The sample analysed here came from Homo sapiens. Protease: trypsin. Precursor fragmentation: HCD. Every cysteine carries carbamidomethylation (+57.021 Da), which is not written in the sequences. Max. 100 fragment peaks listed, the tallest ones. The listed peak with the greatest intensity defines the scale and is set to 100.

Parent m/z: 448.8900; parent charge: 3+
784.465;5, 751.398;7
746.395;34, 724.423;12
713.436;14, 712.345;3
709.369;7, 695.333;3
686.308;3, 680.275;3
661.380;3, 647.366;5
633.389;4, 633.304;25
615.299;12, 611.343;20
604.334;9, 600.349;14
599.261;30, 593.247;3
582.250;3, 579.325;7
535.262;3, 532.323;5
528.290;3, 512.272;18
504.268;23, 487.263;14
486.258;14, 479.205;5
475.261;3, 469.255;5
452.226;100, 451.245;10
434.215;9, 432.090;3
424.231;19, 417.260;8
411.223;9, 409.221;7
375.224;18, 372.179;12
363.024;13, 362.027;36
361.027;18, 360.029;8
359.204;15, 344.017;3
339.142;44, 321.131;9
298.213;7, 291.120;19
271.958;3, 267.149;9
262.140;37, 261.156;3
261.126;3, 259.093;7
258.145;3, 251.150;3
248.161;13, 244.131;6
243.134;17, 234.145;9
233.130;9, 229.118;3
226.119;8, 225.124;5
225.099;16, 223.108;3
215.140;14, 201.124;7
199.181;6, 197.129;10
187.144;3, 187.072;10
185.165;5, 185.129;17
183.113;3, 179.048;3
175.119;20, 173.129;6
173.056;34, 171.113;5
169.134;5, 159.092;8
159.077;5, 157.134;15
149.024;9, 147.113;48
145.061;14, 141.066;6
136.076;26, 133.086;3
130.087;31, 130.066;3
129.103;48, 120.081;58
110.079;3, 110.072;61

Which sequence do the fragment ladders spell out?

Converting the precursor at m/z 448.8900 (3+) to neutral mass gives 1343.648 Da.

y ladder as read from the C-terminus, with water plus a proton (19.018) as the base:
y1 147.113: +128.095 = K
y2 262.140: +115.027 = D
y3 375.224: +113.084 = L/I
y4 504.268: +129.044 = E
y5 633.304: +129.036 = E
y6 746.395: +113.091 = L/I
Between the last y ion and the whole peptide (MH+): 598.26 = an unread stretch

b-ion series, N-terminus onward, starting at 1.007 (a proton):
b2 225.099: +224.092 = a mass that would fit H + S
b3 339.142: +114.043 = N
b4 452.226: +113.084 = L/I
b5 599.261: +147.035 = M(+15.99)
b6 712.345: +113.084 = L/I

That gives {224.092}NLM[Oxidation]LEELDK; these steps do not settle the rest. I and L are not distinguished.

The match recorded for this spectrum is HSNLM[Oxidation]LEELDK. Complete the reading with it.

HS accounts for the 224.092 gap (calc. 224.091).
Calculated mass 1343.639 Da; observed 1343.648 Da.

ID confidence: 99%
Identified fragments: 147.113 (y1 +K); 262.140 (y2 +D); 375.224 (y3 +L); 504.268 (y4 +E); 633.304 (y5 +E); 746.395 (y6 +L); 225.099 (b2 +HS); 339.142 (b3 +N); 452.226 (b4 +L); 599.261 (b5 +M[Oxidation]); 712.345 (b6 +L); 129.103 (y1-H2O); 130.087 (y1-NH3); 244.131 (y2-H2O); 486.258 (y4-H2O); 615.299 (y5-H2O); 321.131 (b3-H2O); 434.215 (b4-H2O); 535.262 (b5-CH4SO); 424.231 (a4); 372.179 (internal-LEE); 110.072 (imm H)